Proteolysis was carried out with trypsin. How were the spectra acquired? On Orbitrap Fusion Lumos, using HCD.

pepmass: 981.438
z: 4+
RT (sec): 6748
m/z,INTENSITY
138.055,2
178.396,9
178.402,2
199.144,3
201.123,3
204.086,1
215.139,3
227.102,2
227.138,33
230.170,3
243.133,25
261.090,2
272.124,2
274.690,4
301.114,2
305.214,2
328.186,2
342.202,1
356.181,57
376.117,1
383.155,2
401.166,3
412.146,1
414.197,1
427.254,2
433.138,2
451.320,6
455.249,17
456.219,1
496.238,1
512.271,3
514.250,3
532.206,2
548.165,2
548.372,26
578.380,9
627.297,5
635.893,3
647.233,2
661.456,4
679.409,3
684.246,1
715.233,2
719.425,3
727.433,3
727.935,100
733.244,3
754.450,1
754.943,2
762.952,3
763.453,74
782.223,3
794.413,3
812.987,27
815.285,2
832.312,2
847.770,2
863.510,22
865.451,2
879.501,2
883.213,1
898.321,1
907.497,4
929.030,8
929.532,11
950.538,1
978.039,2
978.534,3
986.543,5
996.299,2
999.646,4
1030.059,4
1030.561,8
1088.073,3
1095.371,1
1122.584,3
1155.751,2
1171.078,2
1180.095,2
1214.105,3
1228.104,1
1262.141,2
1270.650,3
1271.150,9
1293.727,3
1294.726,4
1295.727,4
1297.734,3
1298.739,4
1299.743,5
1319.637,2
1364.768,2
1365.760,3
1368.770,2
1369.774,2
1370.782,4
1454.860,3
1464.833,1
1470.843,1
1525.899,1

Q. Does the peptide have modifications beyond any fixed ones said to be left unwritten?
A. Yes, as follows: acetylation on the N-terminus, phosphorylation on S13, phosphorylation on S15 and a TMTpro tag on K32.

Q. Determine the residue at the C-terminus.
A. K, that is, lysine.

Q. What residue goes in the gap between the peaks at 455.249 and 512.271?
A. The gap amounts to 57.022; the matching residue is glycine (G) at residue mass 57.021.

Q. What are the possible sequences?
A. (ac)-ALEVGDMEDGQLS(ph)DS(ph)DSDMTVAPSDRPLQLPK(tmtpro)
Conf.: 85%
Alternatives: (ac)-ALEVGDMEDGQLS(ph)DSDS(ph)DMTVAPSDRPLQLPK(tmtpro) (prob. 10%)
Positional isomers that this scan does not fully resolve.

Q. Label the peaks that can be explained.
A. 727.935 y10++; 763.453 y11++; 356.181 b3+; 227.138 b2+; 812.987 y12++; 548.372 y2+; 243.133 internal LE; 863.510 y13++; 455.249 b4+; 929.532 y14++ isotope; 578.380 y7++; 929.030 y14++; 1030.561 y16++ isotope; 451.320 y1+; 986.543 y15++; 627.297 b6+; 274.690 y2++; 661.456 y3+; 1030.059 y16++; 999.646 y6+; 1454.860 y10+; 201.123 internal TV; 978.534 y15-NH3++ isotope; 512.271 b5+; 199.144 a2+; 401.166 internal EVGD; 719.425 y10-NH3++; 679.409 y9++; 635.893 y8++; 215.139 internal LE-CO; 978.039 y15-NH3++; 272.124 internal VGD; 301.114 internal DGQ; 261.090 internal ME; 1171.078 y18++; 433.138 internal GDME; 328.186 a3+; 754.943 y11-NH3++; 305.214 whole tag; 1155.751 y7+; 427.254 a4+; 1319.637 y21-H3PO4++; 376.117 internal DME; 1525.899 y11+; 754.450 y11-H2O++; 342.202 internal LEV; 456.219 internal PSDR; 414.197 internal DGQL

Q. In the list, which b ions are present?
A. b2, b3, b4, b5 and b6.

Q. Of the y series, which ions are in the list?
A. y1, y2, y3, y6, y7, y8, y9, y10, y11, y12, y13, y14, y15, y16 and y18.

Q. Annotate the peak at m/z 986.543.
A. m/z 986.543 corresponds to y15++, i.e. the last 15 residues (DMTVAPSDRPLQLPK), charge 2+.